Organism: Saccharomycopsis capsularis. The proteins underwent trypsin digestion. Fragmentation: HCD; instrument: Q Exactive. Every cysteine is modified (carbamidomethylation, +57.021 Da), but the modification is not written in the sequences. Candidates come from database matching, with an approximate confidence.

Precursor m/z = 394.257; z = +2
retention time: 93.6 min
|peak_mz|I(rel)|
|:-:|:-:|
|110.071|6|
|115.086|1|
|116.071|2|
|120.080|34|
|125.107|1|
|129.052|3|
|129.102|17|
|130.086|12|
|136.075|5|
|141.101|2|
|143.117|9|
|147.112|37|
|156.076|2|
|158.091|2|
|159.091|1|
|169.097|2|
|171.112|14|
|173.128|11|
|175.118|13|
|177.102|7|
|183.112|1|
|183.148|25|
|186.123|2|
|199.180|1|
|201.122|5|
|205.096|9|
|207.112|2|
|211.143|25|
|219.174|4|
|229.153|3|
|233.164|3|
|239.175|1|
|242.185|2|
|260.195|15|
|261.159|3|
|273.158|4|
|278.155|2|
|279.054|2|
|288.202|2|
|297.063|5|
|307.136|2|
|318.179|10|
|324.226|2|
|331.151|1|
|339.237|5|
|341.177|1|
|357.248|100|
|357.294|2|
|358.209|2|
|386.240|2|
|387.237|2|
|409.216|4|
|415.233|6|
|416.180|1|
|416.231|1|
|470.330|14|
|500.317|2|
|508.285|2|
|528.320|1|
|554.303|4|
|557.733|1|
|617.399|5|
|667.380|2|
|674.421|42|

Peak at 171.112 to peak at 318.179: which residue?
The residue matching the gap of 147.067 is phenylalanine (F), residue mass 147.068.

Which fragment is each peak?
147.112 (y_1+ +K) | 260.195 (y_2+ +L) | 357.248 (y_3+ +P) | 470.330 (y_4+ +L) | 617.399 (y_5+ +F) | 674.421 (y_6+ +G) | 171.112 (b_2+ +IG) | 318.179 (b_3+ +F) | 528.320 (b_5+ +LP) | 129.102 (y_1-H2O+) | 130.086 (y_1-NH3+) | 242.185 (y_2-H2O+) | 339.237 (y_3-H2O+) | 143.117 (a_2+) | 500.317 (a_5+) | 177.102 (internal GF-CO) | 183.148 (internal LP-CO) | 205.096 (internal GF) | 211.143 (internal LP) | 233.164 (internal FL-CO) | 261.159 (internal FL) | 324.226 (internal LPL) | 358.209 (internal FLP) | 415.233 (internal GFLP) | 120.080 (imm(F))

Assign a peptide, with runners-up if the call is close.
{"IGFLPLK": 0.99}

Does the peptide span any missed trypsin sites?
None were missed.

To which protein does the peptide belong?
Alpha-1,6-mannosyltransferase (DASC09_063910, A0AAV5QX60, Saccharomycopsis crataegensis), residues 308 to 314.

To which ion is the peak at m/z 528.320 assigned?
The peak at m/z 528.320 is b_5+: the first 5 residues (IGFLP), charge 1+.